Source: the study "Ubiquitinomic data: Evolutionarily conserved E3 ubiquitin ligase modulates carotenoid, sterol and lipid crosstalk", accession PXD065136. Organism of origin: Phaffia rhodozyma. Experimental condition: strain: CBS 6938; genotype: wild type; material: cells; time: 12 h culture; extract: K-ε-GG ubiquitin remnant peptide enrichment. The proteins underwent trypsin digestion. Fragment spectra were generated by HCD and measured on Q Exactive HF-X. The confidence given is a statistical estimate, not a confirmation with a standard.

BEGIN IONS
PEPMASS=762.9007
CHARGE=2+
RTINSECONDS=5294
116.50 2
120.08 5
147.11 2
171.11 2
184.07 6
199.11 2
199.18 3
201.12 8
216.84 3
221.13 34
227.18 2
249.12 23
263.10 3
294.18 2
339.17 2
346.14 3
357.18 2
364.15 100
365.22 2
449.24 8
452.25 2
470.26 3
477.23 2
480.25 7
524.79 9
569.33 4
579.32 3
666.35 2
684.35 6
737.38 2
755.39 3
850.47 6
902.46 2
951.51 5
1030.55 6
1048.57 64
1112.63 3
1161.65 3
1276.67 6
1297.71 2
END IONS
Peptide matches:
1. TFDIPTGTLVDAFK	99%
Mods: none | Elemental formula: C71H109N15O22 | Calculated mass: 1523.7872 Da | Mass error: -0.2 ppm | Matched intensity: 87% | Bonds covered: 10 of 13 | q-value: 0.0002 | From protein: WD repeat protein (A0A0F7SH90) | Position in protein: 635-648 | Taxon: Phaffia rhodozyma | Measured neutral mass: 1523.787 Da | Order not shown by the fragments: T1-F2, G7-L9
Fragment matches:
F immonium 120.08
y1 147.11
int. PT-28 171.11
int. PT 199.11
a2 221.13
b2 249.12
int. FD 263.10
y2 294.18
b3-18 346.14
int. PTGT 357.18
b3 364.15
y3 365.22
a4 449.24
int. PTGTL 470.26
b4 477.23
y4 480.25
y10^2 524.79
int. PTGTLV 569.33
y5 579.32
y8 850.47
y9 951.51
y10-18 1030.55
y10 1048.57
y11 1161.65
y12 1276.67